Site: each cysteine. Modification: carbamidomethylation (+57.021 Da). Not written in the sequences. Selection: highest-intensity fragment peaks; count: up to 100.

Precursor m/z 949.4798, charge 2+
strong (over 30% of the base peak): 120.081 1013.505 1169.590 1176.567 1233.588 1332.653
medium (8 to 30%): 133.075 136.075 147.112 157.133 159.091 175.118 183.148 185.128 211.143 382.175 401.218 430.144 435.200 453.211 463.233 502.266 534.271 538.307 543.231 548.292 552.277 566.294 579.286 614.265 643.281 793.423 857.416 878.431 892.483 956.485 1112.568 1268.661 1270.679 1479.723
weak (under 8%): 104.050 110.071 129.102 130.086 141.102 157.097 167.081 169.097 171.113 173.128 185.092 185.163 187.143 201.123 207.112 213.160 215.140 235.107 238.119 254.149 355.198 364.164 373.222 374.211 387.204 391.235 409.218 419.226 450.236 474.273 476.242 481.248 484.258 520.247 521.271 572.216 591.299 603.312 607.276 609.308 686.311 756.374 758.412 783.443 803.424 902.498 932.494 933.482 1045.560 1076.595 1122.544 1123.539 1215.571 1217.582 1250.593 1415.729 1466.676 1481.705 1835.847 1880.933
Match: ALSFFVGYGVTLSM[Oxidation]AYR, 99%
Molecular formula: C89H132N20O24S
Matched intensity: 63%
Bonds covered: 12 of 16
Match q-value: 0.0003
Peaks accounted for: {"Imm-M": 104.050, "Imm-F": 120.081, "int VG-CO": 129.102, "Imm-Y": 136.075, "int VG": 157.097, "a2": 157.133, "int LS-CO": 173.128, "y1": 175.118, "b2": 185.128, "int TL-CO": 187.143, "int LS": 201.123, "int SF-CO": 207.112, "int TL": 215.140, "int SF": 235.107, "b3-H2O": 254.149, "int SFF-H2O": 364.164, "int SFF": 382.175, "a4": 391.235, "b4-H2O": 401.218, "y3": 409.218, "b4": 419.226, "b5": 566.294, "y5-CH4SO": 579.286, "y5": 643.281, "y6": 756.374, "y7": 857.416, "y8-CH4SO": 892.483, "y8": 956.485, "y9": 1013.505, "y10-CH4SO": 1112.568, "y11-CH4SO": 1169.590, "y10": 1176.567, "y11-H2O": 1215.571, "y11": 1233.588, "y12-CH4SO": 1268.661, "y12": 1332.653, "y13-CH4SO": 1415.729, "y13": 1479.723}

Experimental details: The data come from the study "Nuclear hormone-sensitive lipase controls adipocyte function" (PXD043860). Source organism: Homo sapiens. Proteins were proteolysed with trypsin. MS used: Q Exactive. Fragment m/z values are singly charged equivalents where a charge could be assigned, and as recorded otherwise.